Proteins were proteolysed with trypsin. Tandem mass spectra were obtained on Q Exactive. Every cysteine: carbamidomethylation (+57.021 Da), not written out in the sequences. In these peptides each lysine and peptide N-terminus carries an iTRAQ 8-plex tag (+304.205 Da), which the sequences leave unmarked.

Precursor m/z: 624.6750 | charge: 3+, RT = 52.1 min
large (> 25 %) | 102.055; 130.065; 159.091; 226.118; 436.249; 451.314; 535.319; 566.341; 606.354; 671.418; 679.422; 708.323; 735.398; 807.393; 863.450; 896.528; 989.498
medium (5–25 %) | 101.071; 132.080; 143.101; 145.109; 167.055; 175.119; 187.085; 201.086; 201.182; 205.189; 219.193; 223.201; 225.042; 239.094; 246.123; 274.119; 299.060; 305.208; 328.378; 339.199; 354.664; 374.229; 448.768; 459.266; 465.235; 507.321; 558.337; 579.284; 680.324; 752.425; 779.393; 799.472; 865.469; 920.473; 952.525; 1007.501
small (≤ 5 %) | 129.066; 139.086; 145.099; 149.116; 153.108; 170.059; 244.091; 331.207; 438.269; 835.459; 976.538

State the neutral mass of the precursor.
With 1.00728 as the proton mass, (m/z − 1.00728) × 3 = 1871.003 Da.

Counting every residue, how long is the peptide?
It contains 10 residues.

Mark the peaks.
451.314 (y1 +K) | 566.341 (y2 +D) | 679.422 (y3 +L) | 952.525 (y5 +SW) | 465.235 (b1 +C) | 579.284 (b2 +N) | 708.323 (b3 +E) | 807.393 (b4 +V) | 920.473 (b5 +I) | 1007.501 (b6 +S) | 331.207 (y3-H2O++) | 989.498 (b6-H2O) | 680.324 (a3) | 779.393 (a4) | 102.055 (imm E) | 159.091 (imm W) | 305.208 (tag ion)

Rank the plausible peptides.
CNEVISWLDK
Posterior probability: 99%